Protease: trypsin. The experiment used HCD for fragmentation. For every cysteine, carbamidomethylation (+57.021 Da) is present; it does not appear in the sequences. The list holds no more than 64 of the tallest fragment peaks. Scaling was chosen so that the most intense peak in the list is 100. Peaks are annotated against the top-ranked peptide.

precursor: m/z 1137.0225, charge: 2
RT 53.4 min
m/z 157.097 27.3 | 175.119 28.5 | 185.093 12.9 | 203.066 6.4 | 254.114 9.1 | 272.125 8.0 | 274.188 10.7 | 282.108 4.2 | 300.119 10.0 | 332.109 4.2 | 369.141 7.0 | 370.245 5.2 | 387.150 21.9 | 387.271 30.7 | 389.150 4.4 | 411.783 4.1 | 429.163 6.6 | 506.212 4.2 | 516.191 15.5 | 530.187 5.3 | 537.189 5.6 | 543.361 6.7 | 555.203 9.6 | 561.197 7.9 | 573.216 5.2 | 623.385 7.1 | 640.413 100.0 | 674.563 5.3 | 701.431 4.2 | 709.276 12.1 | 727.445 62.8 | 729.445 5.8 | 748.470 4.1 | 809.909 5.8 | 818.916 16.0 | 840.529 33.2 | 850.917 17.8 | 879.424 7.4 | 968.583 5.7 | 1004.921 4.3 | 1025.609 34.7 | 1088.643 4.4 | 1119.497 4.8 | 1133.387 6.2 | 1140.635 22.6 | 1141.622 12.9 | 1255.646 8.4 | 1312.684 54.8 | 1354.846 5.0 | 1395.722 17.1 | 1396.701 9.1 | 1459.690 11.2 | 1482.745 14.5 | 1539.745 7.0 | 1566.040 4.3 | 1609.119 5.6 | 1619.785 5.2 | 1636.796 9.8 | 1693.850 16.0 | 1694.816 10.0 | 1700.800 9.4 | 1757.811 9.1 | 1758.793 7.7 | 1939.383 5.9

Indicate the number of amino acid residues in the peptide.
Its length is 23 residues.

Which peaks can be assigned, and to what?
175.12	y1 +R
274.19	y2 +V
387.27	y3 +L
543.36	y5 +GV
640.41	y6 +P
727.45	y7 +S
840.53	y8 +L
968.58	y9 +Q
1025.61	y10 +G
1140.64	y11 +D
1312.68	y13 +GD
850.92	y17++
879.42	y18++ +G
185.09	b2 +SP
272.13	b3 +S
387.15	b4 +D
516.19	b5 +E
573.22	b6 +G
370.25	y3-NH3
623.39	y6-NH3
1395.72	y14-CH4SO
1482.75	y15-CH4SO
818.92	y17-CH4SO++
1693.85	y18-CH4SO
254.11	b3-H2O
369.14	b4-H2O
555.20	b6-H2O
709.28	b8-H2O
157.10	a2
203.07	internal SD
282.11	internal PSD-H2O
300.12	internal PSD
332.11	internal SDE
389.15	internal PGSM(ox)
429.16	internal PSDE
561.20	internal PGSM(ox)GD

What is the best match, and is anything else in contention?
SPSDEGPGSM(ox)GDDGQLSPGVLVR - 0.99

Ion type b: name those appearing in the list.
b2, b3, b4, b5 and b6.

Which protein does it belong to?
Mitogen-activated protein kinase kinase kinase kinase 1 (MAP4K1, Q92918), residues 405 to 427.

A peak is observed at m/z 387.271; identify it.
At m/z 387.271 the ion is y3, which denotes the last 3 residues (LVR), charge 1+.